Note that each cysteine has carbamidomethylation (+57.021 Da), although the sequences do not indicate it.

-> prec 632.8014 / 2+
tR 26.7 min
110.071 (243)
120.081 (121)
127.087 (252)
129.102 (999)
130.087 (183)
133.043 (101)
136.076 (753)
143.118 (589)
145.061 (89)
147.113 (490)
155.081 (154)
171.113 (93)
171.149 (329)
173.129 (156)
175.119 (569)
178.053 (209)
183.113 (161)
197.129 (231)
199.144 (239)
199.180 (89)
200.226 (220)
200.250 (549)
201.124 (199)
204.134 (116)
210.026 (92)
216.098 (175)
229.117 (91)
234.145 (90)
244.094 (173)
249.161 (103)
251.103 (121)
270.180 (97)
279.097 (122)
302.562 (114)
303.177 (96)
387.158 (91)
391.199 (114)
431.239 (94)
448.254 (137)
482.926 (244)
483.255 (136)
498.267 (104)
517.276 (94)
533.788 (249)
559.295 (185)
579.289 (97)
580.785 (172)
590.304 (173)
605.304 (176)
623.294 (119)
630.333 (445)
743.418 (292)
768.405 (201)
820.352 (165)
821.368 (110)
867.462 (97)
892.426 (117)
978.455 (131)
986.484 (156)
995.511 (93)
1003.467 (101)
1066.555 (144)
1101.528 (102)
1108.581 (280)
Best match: YDDQLAQQQR (prob. 99%)
Mods: none | Calculated monoisotopic mass: 1263.5844 Da | Precursor error: +3.1 ppm | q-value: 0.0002 | Residues whose order the peaks leave open: D3-Q4
Fragment ions: 136.08 immonium Y; 175.12 y1+; 251.10 a2+; 279.10 b2+; 303.18 y2+; 431.24 y3+; 559.30 y4+; 630.33 y5+; 743.42 y6+; 1101.53 y9+

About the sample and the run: This sample is of Tenebrio molitor origin. Sample details: material: ovary; time: 1 days post-eclosion. Enzyme: trypsin. Acquisition details: instrument Q Exactive HF, fragmentation HCD.